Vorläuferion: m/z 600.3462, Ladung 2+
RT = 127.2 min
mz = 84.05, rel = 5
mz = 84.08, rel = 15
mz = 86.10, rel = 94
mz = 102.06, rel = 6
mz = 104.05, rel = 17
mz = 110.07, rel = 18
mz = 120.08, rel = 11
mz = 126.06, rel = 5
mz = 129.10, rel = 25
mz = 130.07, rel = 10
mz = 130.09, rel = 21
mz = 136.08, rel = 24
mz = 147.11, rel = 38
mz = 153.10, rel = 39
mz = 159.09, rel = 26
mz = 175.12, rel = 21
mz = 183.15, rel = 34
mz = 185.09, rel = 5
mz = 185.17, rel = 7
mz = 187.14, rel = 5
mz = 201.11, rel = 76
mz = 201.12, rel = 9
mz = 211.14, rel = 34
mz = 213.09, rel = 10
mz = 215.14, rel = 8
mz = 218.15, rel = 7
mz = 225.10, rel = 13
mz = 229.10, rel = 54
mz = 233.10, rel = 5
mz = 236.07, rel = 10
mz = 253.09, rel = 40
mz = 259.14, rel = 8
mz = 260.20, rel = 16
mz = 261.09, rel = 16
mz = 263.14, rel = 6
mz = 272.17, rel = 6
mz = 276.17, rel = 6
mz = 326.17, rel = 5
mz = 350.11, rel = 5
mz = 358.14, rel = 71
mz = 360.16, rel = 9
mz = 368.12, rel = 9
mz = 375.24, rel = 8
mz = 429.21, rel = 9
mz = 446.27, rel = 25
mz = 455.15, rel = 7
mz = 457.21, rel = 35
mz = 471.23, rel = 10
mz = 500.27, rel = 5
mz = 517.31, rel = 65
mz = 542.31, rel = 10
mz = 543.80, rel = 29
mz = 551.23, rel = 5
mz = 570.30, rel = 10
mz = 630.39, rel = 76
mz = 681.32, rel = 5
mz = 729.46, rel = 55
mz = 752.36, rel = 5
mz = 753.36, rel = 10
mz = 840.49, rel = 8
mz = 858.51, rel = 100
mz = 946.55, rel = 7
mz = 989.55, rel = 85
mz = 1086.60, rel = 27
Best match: IPMEVIAAVTR (almost certain, 99%)
Formula: C53H94N14O15S | Theoretical neutral mass: 1198.6744 Da | Mass error: +2.9 ppm | Share of listed intensity explained: 70% | Bonds covered: 10 of 10 | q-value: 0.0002 | Order taken from the database: none
Explained peaks: 175.12 y1, 276.17 y2, 375.24 y3, 446.27 y4, 517.31 y5, 630.39 y6, 729.46 y7, 858.51 y8, 989.55 y9, 1086.60 y10, 543.80 y10^2, 211.14 b2, 471.23 b4, 570.30 b5, 259.14 y2-NH3, 840.49 y8-H2O, 183.15 a2, 542.31 a5, 201.11 int. PM-CO, 201.12 int. VT, 229.10 int. PM, 233.10 int. ME-CO, 261.09 int. ME, 358.14 int. PME, 360.16 int. MEV, 457.21 int. PMEV, 84.05 immonium E-H2O, 86.10 immonium L/I, 102.06 immonium E, 104.05 immonium M
Probably mixed in: DHDSIIAWLK (2+), giving 147.11 y1, 253.09 b2, 260.20 y2, 368.12 b3, 455.15 b4, 681.32 b6, 752.36 b7

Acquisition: The study's record names Caenorhabditis elegans and Homo sapiens. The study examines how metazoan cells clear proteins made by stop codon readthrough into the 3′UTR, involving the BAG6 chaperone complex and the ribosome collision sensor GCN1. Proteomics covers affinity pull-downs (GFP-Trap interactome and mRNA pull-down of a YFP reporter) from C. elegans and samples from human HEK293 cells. The protease here was trypsin. MS2 spectra: HCD, acquired on Q Exactive HF.